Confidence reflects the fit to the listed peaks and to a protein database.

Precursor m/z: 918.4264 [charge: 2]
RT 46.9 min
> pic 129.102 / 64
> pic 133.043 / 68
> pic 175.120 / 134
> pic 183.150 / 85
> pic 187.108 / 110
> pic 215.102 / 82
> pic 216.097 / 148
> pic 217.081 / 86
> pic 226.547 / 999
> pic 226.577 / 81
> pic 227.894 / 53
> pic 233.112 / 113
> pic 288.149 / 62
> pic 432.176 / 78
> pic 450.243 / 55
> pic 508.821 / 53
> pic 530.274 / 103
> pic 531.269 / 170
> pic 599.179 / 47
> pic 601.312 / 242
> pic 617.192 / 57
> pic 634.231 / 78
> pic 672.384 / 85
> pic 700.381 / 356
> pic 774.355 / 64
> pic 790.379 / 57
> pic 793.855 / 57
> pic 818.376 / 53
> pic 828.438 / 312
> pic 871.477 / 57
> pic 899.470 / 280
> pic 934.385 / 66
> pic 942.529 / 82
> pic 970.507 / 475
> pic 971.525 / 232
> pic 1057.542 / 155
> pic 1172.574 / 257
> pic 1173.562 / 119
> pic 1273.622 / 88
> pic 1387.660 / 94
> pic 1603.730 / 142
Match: MRELAVQAASDTNTDVD - 99%
Chemical formula: C73H122N22O31S; Error: +0.8 ppm; Bond coverage: 12 of 16; Protein: Flagellin (Ferpe_1852, H9UEF9); Position in protein: 90-106; Species: Fervidobacterium pennivorans; Measured neutral mass: 1834.838 Da; Specificity: one end was not made by the enzyme; Residues the ladder does not order: M1-R2, E3-L4, T14-D15, V16-D17
Explained peaks: y(2)-H2O 215.10, internal TN 216.10, internal DT 217.08, y(2) 233.11, b(2) 288.15, b(8)²⁺ 450.24, b(4) 530.27, b(5) 601.31, a(6) 672.38, b(6) 700.38, b(15)-NH3²⁺ 793.86, b(7) 828.44, a(8) 871.48, b(8) 899.47, b(9) 970.51, b(10) 1057.54, b(11) 1172.57, b(12) 1273.62, b(13) 1387.66, b(15) 1603.73

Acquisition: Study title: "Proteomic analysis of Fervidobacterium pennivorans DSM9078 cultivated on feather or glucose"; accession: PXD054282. Sample: Fervidobacterium pennivorans DSM 9078. Proteins were cut into peptides with trypsin. Acquired on Orbitrap Exploris 480.